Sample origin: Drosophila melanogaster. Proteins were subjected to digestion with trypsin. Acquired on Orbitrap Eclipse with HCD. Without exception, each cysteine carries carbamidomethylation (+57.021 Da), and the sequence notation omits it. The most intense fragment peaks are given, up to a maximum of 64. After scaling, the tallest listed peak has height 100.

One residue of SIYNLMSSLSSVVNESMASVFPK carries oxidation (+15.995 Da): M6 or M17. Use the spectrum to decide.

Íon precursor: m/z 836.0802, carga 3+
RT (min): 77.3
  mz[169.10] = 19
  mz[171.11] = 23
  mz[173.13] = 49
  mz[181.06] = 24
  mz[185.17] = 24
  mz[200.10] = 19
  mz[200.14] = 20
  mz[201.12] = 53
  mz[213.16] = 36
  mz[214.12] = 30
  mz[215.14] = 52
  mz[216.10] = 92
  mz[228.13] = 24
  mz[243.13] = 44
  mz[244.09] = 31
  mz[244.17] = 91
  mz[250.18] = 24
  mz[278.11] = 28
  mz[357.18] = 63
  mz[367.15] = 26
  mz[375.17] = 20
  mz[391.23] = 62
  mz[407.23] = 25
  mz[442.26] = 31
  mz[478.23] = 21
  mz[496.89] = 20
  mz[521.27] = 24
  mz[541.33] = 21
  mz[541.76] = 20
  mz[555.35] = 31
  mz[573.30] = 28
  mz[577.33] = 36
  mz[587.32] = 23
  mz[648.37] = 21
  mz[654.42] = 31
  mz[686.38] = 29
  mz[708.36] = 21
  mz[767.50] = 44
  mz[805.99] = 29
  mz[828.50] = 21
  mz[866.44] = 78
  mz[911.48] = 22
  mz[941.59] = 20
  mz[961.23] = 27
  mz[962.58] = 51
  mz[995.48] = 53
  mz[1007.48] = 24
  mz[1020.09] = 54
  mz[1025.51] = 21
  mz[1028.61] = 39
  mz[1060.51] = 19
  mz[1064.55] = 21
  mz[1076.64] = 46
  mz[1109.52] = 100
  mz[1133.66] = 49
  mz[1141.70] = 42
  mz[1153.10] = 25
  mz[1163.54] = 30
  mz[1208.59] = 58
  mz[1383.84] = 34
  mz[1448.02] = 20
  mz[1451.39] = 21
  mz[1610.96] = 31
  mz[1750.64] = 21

SIYNLM[Oxidation]SSLSSVVNESMASVFPK, with M6 as the site. Ion(s) y8 at 866.44, y10 at 1109.52 and y11 at 1208.59: match for M6, no match for M17.

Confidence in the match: confident
Fragment assignments:
| m/z | ion |
|---|---|
| 244.17 | y2 |
| 391.23 | y3 |
| 577.33 | y5 |
| 648.37 | y6 |
| 866.44 | y8 |
| 995.48 | y9 |
| 1109.52 | y10 |
| 1208.59 | y11 |
| 201.12 | b2 |
| 478.23 | b4 |
| 573.30 | b5-18 |
| 1007.48 | b9-18 |
| 173.13 | a2 |
| 375.17 | internal NLM[Oxidation] |
Probably mixed in: IENLDTLVNLEILSLQANRIVK/3 at m/z 836.82, with b2 243.13, b3 357.18, y7 828.50, y8 941.59, y9 1028.61, y10 1141.70, y12 1383.84, y14 1610.96